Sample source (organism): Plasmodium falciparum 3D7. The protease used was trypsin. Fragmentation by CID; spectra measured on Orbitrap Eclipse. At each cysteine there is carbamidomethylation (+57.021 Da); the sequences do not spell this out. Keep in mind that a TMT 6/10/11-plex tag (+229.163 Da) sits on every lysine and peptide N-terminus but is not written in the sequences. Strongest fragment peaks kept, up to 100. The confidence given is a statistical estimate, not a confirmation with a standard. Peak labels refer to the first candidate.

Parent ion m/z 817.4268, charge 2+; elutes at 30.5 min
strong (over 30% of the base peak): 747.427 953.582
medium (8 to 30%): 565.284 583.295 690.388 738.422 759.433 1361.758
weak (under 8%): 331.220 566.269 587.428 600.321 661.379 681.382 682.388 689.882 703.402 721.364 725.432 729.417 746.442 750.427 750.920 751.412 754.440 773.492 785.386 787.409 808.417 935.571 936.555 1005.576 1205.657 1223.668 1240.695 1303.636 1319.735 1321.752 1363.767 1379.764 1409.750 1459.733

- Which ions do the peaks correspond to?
  331.220: y2
587.428: b1
600.321: y5-H3PO4
681.382: b8-H3PO4^2
721.364: b8-H2O^2
773.492: b3
808.417: precursor-H2O^2
936.555: b4
1005.576: b5-H3PO4
1205.657: b7-H3PO4
1303.636: b7
1361.758: b8-H3PO4
1459.733: b8

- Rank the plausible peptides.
  KGEYS(ph)AERR
Confidence: 99%

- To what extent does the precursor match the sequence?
  m/z (calc) = 817.4268; error = 0.0 ppm.

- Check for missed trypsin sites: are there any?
  Number missed: 2, directly after K1 and R8.